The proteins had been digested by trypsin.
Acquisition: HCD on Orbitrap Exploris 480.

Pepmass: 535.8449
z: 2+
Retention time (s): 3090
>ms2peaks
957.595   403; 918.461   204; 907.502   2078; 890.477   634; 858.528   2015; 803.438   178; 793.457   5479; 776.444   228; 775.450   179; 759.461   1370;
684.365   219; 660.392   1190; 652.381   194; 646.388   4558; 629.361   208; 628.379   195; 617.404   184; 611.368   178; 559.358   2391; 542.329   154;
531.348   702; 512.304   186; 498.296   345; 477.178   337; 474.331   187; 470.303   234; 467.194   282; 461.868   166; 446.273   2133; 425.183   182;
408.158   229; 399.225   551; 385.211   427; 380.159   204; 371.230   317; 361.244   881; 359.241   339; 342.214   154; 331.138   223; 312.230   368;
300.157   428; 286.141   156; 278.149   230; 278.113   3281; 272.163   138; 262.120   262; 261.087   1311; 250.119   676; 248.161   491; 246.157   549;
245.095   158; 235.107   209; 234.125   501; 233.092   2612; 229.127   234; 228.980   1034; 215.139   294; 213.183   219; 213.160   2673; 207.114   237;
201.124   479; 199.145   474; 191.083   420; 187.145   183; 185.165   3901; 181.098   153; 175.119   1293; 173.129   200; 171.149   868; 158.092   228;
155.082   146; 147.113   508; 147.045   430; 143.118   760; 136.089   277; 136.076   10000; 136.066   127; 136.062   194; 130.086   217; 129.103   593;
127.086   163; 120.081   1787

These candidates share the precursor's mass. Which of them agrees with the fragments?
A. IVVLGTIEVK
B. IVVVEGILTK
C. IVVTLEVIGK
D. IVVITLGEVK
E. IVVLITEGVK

B = IVVVEGILTK. A count of matched b and y ions gives 7 for A, 11 for B, 6 for C, 7 for D and 7 for E.

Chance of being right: 99%
Assignments:
y1-H2O	129.103
y1-NH3	130.086
y1	147.113
a2	185.165
b2	213.160
y2	248.161
internal-VEG	286.141
internal-EGI	300.157
b3	312.230
y3	361.244
y7-H2O^2	371.230
internal-VVEG	385.211
internal-VEGI	399.225
y9-H2O^2	470.303
y4	474.331
y5	531.348
y6	660.392
y7	759.461
y8	858.528
y9	957.595